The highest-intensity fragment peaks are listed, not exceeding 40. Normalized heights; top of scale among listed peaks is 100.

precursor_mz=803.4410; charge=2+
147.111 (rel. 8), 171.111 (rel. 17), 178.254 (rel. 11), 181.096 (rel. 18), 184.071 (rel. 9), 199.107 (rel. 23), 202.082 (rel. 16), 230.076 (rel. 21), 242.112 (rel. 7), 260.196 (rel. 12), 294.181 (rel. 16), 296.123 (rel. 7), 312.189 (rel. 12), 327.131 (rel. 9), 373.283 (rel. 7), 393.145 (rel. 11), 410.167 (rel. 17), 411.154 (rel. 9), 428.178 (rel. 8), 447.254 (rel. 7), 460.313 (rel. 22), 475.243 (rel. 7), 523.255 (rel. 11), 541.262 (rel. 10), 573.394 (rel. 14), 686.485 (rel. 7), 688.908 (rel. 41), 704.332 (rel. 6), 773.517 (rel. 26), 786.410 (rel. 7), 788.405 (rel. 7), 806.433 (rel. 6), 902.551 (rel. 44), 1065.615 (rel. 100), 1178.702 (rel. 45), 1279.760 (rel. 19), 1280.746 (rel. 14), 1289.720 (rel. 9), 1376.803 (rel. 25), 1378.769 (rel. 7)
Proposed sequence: NDPTLYESIISLLK, 99%
Modified residues: none | Formula: C73H120N16O24 | Theoretical neutral mass: 1604.8661 Da | Precursor error: +0.8 ppm | Intensity explained: 80% | Cleavages seen: 12 of 13 | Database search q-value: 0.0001 | Precursor neutral mass: 1604.867 Da | Order taken from the database: N1-D2
Labelled peaks: y1 (147.111), int(PT-28) (171.111), int(PT-18) (181.096), int(PT) (199.107), a2 (202.082), b2 (230.076), y2 (260.196), b3 (327.131), y3 (373.283), b4-18 (410.167), b4-17 (411.154), b4 (428.178), y4 (460.313), b5-18 (523.255), b5 (541.262), y5 (573.394), y6 (686.485), y12^2 (688.908), b6 (704.332), y7 (773.517), y8 (902.551), y9 (1065.615), y10 (1178.702), y11 (1279.760), y12 (1376.803)

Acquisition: The peptides come from proteins digested with trypsin. Fragmentation was done with HCD.